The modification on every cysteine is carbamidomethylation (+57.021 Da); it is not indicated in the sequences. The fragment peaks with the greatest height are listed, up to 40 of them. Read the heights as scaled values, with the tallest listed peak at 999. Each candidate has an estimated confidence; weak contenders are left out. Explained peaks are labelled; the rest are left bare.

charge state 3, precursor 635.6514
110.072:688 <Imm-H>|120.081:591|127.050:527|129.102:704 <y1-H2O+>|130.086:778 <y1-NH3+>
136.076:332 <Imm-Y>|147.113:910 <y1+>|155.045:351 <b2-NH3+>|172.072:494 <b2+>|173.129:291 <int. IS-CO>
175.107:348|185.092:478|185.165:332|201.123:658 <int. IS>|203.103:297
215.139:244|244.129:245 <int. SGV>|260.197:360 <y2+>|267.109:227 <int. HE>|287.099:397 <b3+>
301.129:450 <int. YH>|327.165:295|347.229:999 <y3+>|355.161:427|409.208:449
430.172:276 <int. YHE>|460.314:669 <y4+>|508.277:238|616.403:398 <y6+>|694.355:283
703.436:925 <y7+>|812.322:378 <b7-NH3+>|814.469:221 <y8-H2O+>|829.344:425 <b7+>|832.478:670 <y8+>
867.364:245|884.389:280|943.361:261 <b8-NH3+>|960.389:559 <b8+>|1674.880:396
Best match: GNDLYHEMIESGVISLK
Probability: 99%
Formula: C83H133N21O28S; Monoisotopic mass: 1903.9350 Da; Precursor error: -1.4 ppm; Backbone bonds with an ion: 11 of 16; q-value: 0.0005; Observed mass: 1903.932 Da; Termini: one end was not made by the enzyme; Stretches of unproven order: G1-N2, L4-E7, G12-V13

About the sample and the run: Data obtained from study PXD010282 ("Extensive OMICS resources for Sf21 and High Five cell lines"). Species listed for the study: Spodoptera frugiperda and Trichoplusia ni. Conditions of this sample: strain: Sf21; material: cells; extract: tryptic peptides, high pH reversed-phase prefractionated; method: MaxQuant Andromeda peak list, HCD FTMS. The proteins were cleaved with trypsin. Fragments with a clear isotope pattern were recalculated as singly charged ions.